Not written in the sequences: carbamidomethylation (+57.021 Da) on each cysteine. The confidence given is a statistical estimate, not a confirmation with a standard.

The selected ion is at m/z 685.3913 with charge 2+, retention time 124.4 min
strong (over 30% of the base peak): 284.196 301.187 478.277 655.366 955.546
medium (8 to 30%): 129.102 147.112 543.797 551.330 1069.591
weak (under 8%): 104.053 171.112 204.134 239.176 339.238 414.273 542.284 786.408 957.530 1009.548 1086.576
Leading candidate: IGIMPGHIHLPGK (prob. 99%)
Mass error: -1.4 ppm | Share of listed intensity explained: 94% | Cleavages seen: 8 of 12 | From protein: Succinate--CoA ligase [ADP-forming] subunit alpha (sucD, Q88FB3) | Residues: 135-147 | Neutral mass: 1368.768 Da
Interpreted peaks:
ion	m/z
imm. M	104.053
y1-H2O	129.102
y1	147.112
b2	171.112
y2	204.134
b3	284.196
y3	301.187
y4	414.273
y9 2+	478.277
PGHIH internal	542.284
y10 2+	543.797
y5	551.330
PGHIHL internal	655.366
y9	955.546
b10	1069.591

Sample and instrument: Sample species: Pseudomonas putida KT2440. Experimental condition: strain: PaW85 (KT2440 isogenic); material: whole cells; genotype: rluA deletion; medium: M9 glucose + casamino acids; time: mid-log phase. The peptides result from digestion with trypsin. Measurements were performed with LTQ Orbitrap XL as the instrument.